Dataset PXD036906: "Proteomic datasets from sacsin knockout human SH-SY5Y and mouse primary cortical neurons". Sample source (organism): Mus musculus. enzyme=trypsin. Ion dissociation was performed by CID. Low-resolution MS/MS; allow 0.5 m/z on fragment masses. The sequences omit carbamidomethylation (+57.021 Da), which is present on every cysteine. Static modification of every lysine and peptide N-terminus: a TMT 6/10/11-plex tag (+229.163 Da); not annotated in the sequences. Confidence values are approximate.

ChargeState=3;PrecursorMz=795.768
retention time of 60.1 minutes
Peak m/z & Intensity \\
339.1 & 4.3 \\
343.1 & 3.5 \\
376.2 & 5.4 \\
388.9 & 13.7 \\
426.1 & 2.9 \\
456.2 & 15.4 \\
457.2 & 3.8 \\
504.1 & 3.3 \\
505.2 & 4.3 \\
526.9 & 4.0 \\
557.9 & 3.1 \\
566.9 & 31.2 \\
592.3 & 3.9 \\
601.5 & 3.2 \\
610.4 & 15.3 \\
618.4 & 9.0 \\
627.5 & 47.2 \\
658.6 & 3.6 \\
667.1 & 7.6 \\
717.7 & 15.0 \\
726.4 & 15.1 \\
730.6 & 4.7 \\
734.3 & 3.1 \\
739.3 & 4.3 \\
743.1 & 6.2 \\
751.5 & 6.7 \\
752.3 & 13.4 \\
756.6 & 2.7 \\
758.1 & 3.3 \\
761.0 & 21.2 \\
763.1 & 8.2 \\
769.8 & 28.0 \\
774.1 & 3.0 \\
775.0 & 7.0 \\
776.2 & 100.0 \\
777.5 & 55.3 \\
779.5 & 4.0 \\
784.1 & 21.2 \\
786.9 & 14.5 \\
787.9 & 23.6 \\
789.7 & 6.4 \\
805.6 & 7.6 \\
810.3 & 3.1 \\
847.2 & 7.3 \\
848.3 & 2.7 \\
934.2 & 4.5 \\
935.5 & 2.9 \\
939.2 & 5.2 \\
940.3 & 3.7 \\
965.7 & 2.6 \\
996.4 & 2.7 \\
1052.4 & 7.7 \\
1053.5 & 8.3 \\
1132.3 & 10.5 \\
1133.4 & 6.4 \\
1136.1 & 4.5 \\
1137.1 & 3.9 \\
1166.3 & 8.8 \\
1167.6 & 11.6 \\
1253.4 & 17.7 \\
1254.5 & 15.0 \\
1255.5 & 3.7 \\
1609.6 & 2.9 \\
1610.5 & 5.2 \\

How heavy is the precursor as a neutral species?
The neutral mass is 2384.282 Da, from (m/z − 1.00728) × 3.

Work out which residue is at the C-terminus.
Lysine [K].

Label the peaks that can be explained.
376.2 y1
505.2 y2
592.3 y3
776.2 y5
388.9 y5^2+
847.2 y6
934.2 y7
1132.3 y9
566.9 y9^2+
610.4 y10^2+
787.9 y13^2+
343.1 b1
456.2 b2
810.3 b5
939.2 b6
1052.4 b7
1166.3 b8
1253.4 b9
627.5 b9^2+
726.4 b11^2+
769.8 b12^2+
1609.6 b13
758.1 y5-H2O
618.4 b9-H2O^2+
761.0 b12-H2O^2+
996.4 b17-H2O^2+
717.7 b11-H2O^2+ or b11-NH3^2+
789.7 prec-H2O^3+
457.2 b2 13C
848.3 y6 13C
940.3 b6 13C
1133.4 y9 13C
1254.5 b9 13C

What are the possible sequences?
#1 IIPQEELNSPTSAPSSEK (prob. 99%)

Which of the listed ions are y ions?
y1, y2, y3, y5, y6, y7, y9, y10 and y13.

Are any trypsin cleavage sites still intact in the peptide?
No missed cleavages.